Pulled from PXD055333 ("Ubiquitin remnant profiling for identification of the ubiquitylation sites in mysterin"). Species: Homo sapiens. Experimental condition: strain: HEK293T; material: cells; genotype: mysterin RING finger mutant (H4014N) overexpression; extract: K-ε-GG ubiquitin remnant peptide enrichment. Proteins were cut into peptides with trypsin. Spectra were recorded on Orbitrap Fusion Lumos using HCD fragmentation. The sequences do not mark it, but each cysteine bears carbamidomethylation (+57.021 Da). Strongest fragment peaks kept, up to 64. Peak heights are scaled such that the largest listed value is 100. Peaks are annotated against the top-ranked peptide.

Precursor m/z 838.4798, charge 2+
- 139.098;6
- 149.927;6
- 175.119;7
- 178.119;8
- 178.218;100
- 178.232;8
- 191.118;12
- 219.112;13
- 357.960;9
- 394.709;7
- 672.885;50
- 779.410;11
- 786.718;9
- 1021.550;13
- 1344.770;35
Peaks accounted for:
672.885	y10(2+)
1344.770	y10
1021.550	y7
219.112	b2
191.118	a2
779.410	y6
175.119	y1
Proposed peptides: {"AFLPLLK[+114.0429]AQEYIR": "90%"}
Theoretical neutral mass: 1674.9457 Da
Error: -0.4 ppm
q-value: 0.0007
Species: Homo sapiens
Measured neutral mass: 1674.945 Da